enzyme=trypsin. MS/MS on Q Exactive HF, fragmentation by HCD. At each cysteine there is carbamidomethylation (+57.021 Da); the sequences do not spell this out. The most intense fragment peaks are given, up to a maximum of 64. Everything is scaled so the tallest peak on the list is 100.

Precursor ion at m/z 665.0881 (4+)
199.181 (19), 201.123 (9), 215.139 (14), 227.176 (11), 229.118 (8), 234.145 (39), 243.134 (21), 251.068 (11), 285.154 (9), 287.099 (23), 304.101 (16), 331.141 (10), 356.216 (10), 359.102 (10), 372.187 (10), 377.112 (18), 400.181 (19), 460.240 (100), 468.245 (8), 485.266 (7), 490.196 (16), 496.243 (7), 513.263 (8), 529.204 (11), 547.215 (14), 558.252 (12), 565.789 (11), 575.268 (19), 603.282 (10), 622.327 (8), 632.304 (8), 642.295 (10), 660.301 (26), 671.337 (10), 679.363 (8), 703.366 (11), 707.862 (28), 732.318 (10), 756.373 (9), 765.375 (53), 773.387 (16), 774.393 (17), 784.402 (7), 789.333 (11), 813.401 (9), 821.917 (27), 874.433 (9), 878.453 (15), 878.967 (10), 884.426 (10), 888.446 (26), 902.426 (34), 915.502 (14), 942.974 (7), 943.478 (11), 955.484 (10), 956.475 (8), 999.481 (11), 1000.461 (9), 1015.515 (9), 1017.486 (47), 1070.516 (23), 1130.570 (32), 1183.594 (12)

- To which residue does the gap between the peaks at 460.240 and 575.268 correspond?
  Difference 115.028, in line with aspartate (D) (residue mass 115.027).

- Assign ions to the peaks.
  [(234.15, "y2 +SK"), (460.24, "y4 +PE"), (575.27, "y5 +D"), (703.37, "y6 +K"), (774.39, "y7 +A"), (888.45, "y8 +N"), (1017.49, "y9 +E"), (1130.57, "y10 +I"), (565.79, "y10(2+)"), (622.33, "y11(2+) +L"), (707.86, "y13(2+) +GN"), (765.38, "y14(2+) +D"), (821.92, "y15(2+) +L"), (878.45, "y16(2+) +L"), (942.97, "y17(2+) +E"), (331.14, "b3 +GIC"), (547.22, "b5 +SE"), (660.30, "b6 +I"), (773.39, "b7 +L"), (902.43, "b8 +E"), (1015.52, "b9 +L"), (999.48, "y9-H2O"), (1000.46, "y9-NH3"), (756.37, "y14-H2O(2+)"), (813.40, "y15-NH3(2+)"), (529.20, "b5-H2O"), (642.30, "b6-H2O"), (884.43, "b8-H2O"), (632.30, "a6"), (874.43, "a8"), (199.18, "int. IL-CO"), (201.12, "int. LD-CO"), (215.14, "int. EI-CO"), (227.18, "int. IL"), (229.12, "int. LD"), (243.13, "int. EI"), (285.15, "int. GNL"), (287.10, "int. DGN"), (356.22, "int. EIL"), (359.10, "int. CSE-H2O"), (377.11, "int. CSE"), (400.18, "int. LDGN"), (490.20, "int. ICSE"), (943.48, "y17(2+) iso1")]

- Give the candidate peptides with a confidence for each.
  GICSEILELLDGNLIENAKDPESK (99%)